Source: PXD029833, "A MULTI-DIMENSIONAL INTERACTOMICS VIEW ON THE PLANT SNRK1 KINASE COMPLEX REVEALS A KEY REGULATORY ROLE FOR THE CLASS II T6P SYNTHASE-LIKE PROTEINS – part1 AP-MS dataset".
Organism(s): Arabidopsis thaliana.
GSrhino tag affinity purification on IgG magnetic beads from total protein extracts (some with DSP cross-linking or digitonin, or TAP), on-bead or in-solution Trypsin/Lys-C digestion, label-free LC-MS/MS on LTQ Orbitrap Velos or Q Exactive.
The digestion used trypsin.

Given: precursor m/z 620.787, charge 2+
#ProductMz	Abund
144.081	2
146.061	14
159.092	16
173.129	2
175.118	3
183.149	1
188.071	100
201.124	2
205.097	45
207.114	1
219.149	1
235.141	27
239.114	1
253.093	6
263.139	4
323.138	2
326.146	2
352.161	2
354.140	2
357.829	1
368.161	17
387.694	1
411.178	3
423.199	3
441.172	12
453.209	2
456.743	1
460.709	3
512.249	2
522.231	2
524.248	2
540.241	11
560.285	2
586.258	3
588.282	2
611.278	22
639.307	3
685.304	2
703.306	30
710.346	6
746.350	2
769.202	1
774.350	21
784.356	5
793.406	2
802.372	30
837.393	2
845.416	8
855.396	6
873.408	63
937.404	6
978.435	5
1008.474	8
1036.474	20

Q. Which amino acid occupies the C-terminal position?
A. It is tryptophan (W).

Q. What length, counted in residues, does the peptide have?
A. A total of 10 residues.

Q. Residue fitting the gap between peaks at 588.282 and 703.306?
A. They sit 115.024 apart, and that matches aspartate (D) (residue mass 115.027).

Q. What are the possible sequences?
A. YVSTHDVAYW
Match probability: 98%

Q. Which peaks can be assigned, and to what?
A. 159.09 = imm. W, 205.10 = y1, 235.14 = a2, 239.11 = internal-TH, 253.09 = internal-HD, 263.14 = b2, 326.15 = internal-STH, 352.16 = b6^2, 354.14 = internal-THD, 368.16 = y2, 423.20 = internal-HDVA, 441.17 = internal-STHD, 453.21 = internal-THDV, 560.29 = a5, 588.28 = b5, 685.30 = b6-H2O, 703.31 = b6, 784.36 = b7-H2O, 802.37 = b7, 845.42 = a8, 855.40 = b8-H2O, 873.41 = b8, 978.44 = y8, 1008.47 = a9, 1036.47 = b9

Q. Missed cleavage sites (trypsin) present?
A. The peptide contains none.

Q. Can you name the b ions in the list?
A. b2, b5, b6, b7, b8 and b9.

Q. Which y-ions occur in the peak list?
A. y1, y2 and y8.